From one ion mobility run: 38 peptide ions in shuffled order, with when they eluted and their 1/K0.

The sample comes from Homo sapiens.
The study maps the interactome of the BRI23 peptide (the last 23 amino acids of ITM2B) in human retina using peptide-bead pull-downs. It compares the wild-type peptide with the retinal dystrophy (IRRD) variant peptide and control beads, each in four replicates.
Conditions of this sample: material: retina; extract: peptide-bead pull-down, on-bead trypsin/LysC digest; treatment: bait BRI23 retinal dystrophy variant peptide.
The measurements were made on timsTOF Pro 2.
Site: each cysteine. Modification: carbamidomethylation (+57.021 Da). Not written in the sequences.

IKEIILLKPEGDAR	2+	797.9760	22.9	1.103
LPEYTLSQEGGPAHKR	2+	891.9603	14.9	1.169
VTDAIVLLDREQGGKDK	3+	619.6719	23.9	0.902
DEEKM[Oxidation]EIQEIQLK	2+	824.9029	26.6	1.104
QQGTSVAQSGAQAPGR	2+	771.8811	7.8	0.983
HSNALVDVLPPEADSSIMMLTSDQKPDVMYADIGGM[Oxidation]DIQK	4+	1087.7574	42.0	1.197
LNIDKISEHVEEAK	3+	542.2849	20.2	0.854
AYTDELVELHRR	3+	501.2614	20.1	0.781
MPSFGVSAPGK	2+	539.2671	22.7	0.855
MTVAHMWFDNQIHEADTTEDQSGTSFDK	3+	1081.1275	31.6	1.098
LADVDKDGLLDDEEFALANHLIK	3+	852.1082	38.7	1.112
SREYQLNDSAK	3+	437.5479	8.3	0.749
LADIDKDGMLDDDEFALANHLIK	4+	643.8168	37.3	0.932
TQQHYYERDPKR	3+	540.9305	5.4	0.795
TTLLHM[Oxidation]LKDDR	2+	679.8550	22.0	0.996
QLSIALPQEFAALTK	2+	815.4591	41.9	1.092
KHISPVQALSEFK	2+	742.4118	25.6	1.030
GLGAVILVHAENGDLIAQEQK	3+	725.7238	34.4	1.017
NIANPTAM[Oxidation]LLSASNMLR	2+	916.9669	39.1	1.135
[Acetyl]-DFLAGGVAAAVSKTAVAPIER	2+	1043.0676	41.3	1.226
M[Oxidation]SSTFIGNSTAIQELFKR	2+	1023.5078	39.3	1.237
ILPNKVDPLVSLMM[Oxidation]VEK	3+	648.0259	41.2	0.855
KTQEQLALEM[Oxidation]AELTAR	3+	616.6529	34.8	0.878
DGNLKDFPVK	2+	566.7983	17.5	0.906
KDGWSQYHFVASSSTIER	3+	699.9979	23.8	0.896
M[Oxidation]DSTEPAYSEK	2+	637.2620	9.0	0.914
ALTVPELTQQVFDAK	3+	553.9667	38.8	0.830
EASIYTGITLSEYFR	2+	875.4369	40.8	1.105
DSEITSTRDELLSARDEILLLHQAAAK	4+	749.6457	38.2	1.002
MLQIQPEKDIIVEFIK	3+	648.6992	41.5	0.892
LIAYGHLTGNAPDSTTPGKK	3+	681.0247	16.7	0.961
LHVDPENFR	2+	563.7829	18.1	0.898
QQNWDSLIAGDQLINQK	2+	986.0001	36.2	1.179
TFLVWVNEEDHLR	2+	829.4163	35.5	1.104
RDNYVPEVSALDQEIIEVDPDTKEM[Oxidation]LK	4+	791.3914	39.3	1.019
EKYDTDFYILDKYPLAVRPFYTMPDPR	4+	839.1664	40.5	1.070
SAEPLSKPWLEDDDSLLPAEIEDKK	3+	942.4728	34.8	1.104
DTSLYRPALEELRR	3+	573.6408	25.9	0.865